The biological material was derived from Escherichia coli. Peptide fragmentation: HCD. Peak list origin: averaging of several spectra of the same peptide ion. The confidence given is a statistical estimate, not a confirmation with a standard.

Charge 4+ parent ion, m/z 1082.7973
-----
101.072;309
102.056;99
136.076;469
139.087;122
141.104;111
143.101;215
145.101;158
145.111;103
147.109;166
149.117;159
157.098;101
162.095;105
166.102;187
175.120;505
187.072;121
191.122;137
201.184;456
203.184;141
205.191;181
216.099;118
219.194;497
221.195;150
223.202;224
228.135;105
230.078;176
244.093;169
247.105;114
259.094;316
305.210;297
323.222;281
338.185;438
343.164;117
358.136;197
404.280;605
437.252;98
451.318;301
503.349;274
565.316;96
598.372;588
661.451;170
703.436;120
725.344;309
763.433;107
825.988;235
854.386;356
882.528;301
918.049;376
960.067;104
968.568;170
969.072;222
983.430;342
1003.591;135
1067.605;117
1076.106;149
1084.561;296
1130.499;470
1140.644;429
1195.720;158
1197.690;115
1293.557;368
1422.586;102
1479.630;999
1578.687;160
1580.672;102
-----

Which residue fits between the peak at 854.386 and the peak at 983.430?
Between the peaks lies a gap of 129.044, matching glutamate (E), for which the residue mass is 129.043.

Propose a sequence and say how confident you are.
(itraq8)-VVMEK(itraq8)PLGTSLATSQEINDQVGEYFEEC(cam)QVYR (confidence 0.99)

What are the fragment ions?
101.072 = imm. Q; 102.056 = imm. E; 136.076 = imm. Y; 157.098 = VG internal; 175.120 = y1; 187.072 = GE internal; 216.099 = SQ internal; 228.135 = IN internal; 230.078 = ND internal; 244.093 = DQ internal; 259.094 = EE internal; 305.210 = tag ion; 338.185 = y2; 343.164 = IND internal; 358.136 = NDQ internal; 404.280 = b1; 437.252 = y3; 503.349 = b2; 565.316 = y4; 598.372 = b5^2; 703.436 = b7^2; 725.344 = y5; 763.433 = b4; 825.988 = b10^2; 854.386 = y6; 882.528 = b11^2; 918.049 = b12^2; 960.067 = b13-NH3^2; 968.568 = b13^2; 969.072 = b13^2 13C; 983.430 = y7; 1003.591 = b14-NH3^2; 1067.605 = b15-NH3^2; 1076.106 = b15^2; 1130.499 = y8; 1140.644 = b16^2; 1195.720 = b5; 1293.557 = y9; 1422.586 = y10; 1479.630 = y11; 1578.687 = y12

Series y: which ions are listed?
y1, y2, y3, y4, y5, y6, y7, y8, y9, y10, y11 and y12.

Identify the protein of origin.
Glucose-6-phosphate 1-dehydrogenase (zwf, P0AC53), residues 143 to 174.

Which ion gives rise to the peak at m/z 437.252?
Peak at m/z 437.252, assigned y3: the last 3 residues (VYR), charge 1+.